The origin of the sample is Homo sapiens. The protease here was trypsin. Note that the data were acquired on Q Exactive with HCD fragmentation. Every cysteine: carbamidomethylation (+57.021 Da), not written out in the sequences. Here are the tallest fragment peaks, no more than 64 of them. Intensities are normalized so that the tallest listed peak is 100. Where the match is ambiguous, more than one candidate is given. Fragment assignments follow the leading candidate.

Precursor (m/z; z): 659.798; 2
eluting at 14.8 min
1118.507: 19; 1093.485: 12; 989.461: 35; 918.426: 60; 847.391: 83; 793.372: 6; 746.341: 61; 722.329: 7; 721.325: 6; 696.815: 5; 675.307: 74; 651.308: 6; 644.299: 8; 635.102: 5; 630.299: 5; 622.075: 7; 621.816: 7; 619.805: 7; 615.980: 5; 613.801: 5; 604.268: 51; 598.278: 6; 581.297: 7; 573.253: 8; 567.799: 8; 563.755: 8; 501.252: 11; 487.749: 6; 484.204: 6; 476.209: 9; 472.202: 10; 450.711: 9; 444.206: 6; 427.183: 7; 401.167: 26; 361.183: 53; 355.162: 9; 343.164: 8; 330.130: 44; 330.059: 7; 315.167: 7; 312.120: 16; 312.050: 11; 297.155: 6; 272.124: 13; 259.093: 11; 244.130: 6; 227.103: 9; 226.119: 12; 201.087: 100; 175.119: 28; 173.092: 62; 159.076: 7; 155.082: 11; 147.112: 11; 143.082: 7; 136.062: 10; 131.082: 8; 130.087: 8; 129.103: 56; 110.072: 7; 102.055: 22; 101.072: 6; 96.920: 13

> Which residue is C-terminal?
Arginine, symbol R.

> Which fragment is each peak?
102.06 imm(E), 143.08 AA internal, 173.09 a2, 175.12 y1, 201.09 b2, 226.12 AAT-18 internal, 244.13 AAT internal, 259.09 EE internal, 272.12 EAA internal, 312.12 b3-18, 315.17 AATA internal, 330.13 b3, 361.18 y3, 401.17 b4, 444.21 a5, 450.71 y10-18(2+), 472.20 b5, 476.21 y4, 573.25 b6, 604.27 y6, 675.31 y7, 746.34 y8, 847.39 y9, 918.43 y10, 989.46 y11, 1118.51 y12

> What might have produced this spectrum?
AEEAATAAGADGER, 99%